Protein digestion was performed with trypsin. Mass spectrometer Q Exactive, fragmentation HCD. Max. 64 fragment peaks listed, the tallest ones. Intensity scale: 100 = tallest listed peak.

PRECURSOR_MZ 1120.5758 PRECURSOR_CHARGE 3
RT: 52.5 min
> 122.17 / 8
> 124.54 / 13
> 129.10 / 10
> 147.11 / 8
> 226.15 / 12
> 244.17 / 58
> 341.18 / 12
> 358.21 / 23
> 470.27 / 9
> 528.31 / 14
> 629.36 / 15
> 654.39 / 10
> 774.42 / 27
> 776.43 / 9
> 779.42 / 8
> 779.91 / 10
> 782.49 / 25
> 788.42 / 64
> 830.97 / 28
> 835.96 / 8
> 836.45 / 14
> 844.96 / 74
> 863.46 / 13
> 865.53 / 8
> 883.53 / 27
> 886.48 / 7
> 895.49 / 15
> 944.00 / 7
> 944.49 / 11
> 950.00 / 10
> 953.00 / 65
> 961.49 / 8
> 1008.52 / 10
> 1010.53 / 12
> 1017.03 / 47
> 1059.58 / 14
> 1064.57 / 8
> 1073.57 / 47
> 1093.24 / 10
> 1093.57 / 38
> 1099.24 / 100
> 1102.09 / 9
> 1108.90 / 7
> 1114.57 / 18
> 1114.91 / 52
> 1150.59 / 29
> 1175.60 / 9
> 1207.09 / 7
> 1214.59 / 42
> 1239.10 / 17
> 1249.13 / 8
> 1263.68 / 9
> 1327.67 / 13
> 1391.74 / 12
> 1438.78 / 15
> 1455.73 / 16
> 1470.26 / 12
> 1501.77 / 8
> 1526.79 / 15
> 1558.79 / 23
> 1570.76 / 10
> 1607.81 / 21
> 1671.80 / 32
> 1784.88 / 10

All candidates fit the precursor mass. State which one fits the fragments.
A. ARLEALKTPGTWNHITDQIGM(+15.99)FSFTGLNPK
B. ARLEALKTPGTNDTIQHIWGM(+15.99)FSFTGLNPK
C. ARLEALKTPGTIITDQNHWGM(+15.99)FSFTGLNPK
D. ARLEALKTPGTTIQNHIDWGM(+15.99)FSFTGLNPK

Final answer: A, ARLEALKTPGTWNHITDQIGM(+15.99)FSFTGLNPK.

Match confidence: almost certain
Fragment matches: y1 at 147.11, y2 at 244.17, y3 at 358.21, y5 at 528.31, y6 at 629.36, y7 at 776.43, y8 at 863.46, y9 at 1010.53, y11 at 1214.59, y12 at 1327.67, y13 at 1455.73, y14 at 1570.76, y15 at 1671.80, y16 at 1784.88, y22++ at 1239.10, b4 at 470.27, b6 at 654.39, b7 at 782.49, b8 at 883.53, b13 at 1438.78, b14++ at 788.42, b15++ at 844.96, b16++ at 895.49, b17++ at 953.00, b18++ at 1017.03, b19++ at 1073.57, b20++ at 1102.09, b21++ at 1175.60, b22++ at 1249.13, b27++ at 1501.77, b28++ at 1558.79, y1-H2O at 129.10, y2-H2O at 226.15, y3-NH3 at 341.18, y11-CH4SO at 1150.59, y12-CH4SO at 1263.68, y13-CH4SO at 1391.74, y15-CH4SO at 1607.81, y22-CH4SO++ at 1207.09, b8-H2O at 865.53, b14-H2O++ at 779.42, b14-NH3++ at 779.91, b15-H2O++ at 835.96, b15-NH3++ at 836.45, b16-H2O++ at 886.48, b17-H2O++ at 944.00, b17-NH3++ at 944.49, b18-NH3++ at 1008.52, b19-H2O++ at 1064.57, b20-NH3++ at 1093.57, parent-CH4SO+++ at 1099.24, parent-H2O+++ at 1114.57, parent-NH3+++ at 1114.91